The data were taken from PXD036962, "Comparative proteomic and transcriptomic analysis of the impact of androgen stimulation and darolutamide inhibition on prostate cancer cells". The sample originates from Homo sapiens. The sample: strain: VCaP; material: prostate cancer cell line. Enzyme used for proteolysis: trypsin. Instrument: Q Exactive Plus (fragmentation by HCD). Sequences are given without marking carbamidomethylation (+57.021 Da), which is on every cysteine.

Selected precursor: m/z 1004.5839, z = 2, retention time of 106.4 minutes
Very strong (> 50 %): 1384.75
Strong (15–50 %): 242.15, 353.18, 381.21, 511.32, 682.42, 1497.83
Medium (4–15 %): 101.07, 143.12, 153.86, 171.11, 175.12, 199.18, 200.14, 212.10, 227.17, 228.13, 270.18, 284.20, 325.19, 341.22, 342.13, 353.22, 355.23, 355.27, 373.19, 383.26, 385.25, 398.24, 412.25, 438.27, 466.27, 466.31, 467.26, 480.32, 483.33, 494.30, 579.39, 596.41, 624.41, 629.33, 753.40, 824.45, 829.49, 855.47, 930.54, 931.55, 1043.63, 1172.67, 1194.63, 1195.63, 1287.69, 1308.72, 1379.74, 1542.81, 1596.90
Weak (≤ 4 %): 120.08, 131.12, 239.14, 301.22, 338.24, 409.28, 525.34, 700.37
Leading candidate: GILQVLPDEITFPLSPLR
How sure: confident
Modified residues: none; Elemental formula: C94H154N22O26; Calculated monoisotopic mass: 2007.1405 Da; Mass error: +6.4 ppm; Share of listed intensity explained: 66%; Cleavages seen: 13 of 17; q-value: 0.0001; From protein: Isoform 5 of Synaptotagmin-like protein 2 (SYTL2, Q9HCH5-7); Species: Homo sapiens; Residues whose order the peaks leave open: G1-I2, P13-S15, P16-L17
Annotated peaks: y1 = 175.12; y3 = 385.25; y6 = 682.42; y7 = 829.49; y8 = 930.54; y9 = 1043.63; y10 = 1172.67; y11 = 1287.69; y12 = 1384.75; y13 = 1497.83; y14 = 1596.90; b2 = 171.11; b3 = 284.20; b4 = 412.25; b5 = 511.32; b6 = 624.41; b5-17 = 494.30; b12-18 = 1308.72; a2 = 143.12; a5 = 483.33; a6 = 596.41; IL-28 internal = 199.18; QV-28 internal = 200.14; IL internal = 227.17; QV internal = 228.13; LQ internal = 242.15; LQV internal = 341.22; PDE internal = 342.13; ILQ internal = 355.23; QVLP internal = 438.27; imm. Q = 101.07; imm. F = 120.08